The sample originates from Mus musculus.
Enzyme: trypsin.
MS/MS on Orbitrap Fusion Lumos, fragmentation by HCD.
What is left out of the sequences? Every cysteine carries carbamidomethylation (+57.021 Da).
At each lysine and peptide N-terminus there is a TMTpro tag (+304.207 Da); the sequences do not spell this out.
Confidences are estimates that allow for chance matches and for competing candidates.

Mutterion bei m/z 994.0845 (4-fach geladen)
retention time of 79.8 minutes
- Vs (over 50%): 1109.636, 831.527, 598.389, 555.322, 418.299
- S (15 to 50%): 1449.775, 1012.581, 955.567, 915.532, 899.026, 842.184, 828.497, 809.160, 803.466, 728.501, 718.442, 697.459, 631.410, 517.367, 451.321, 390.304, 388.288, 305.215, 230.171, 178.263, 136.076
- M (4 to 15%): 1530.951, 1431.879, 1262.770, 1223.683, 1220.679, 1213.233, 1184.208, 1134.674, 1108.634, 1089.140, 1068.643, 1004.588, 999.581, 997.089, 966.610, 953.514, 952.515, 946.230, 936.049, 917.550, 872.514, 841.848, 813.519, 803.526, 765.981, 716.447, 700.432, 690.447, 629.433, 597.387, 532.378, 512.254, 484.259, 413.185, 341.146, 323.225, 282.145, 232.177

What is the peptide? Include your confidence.
LVNSLYPEGSKPVKVPENPPSMVFK
Est. probability: 99%

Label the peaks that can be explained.
- 451.321: y1
- 598.389: y2
- 697.459: y3
- 828.497: y4
- 915.532: y5
- 1012.581: y6
- 1109.636: y7
- 555.322: y7(2+)
- 1223.683: y8
- 1449.775: y10
- 1089.140: y14(2+)
- 418.299: b1
- 517.367: b2
- 631.410: b3
- 718.442: b4
- 831.527: b5
- 1220.679: b8
- 899.026: b11(2+)
- 997.089: b13(2+)
- 1213.233: b14(2+)
- 809.160: b14(3+)
- 1262.770: b15(2+)
- 842.184: b15(3+)
- 917.550: b17(3+)
- 955.567: b18(3+)
- 700.432: b4-H2O
- 813.519: b5-H2O
- 390.304: a1
- 690.447: a4
- 282.145: int. PPS
- 341.146: int. PEN
- 413.185: int. PPSM
- 512.254: int. PPSMV
- 532.378: int. VK
- 629.433: int. KPV
- 728.501: int. PVKV
- 136.076: immonium Y
- 305.215: cleaved tag

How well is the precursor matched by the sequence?
The error is +4.6 ppm relative to the theoretical m/z of 994.0799.

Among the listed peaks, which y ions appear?
y1, y2, y3, y4, y5, y6, y7, y8, y10 and y14.

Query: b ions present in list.
b1, b2, b3, b4, b5, b8, b11, b13, b14, b15, b17 and b18.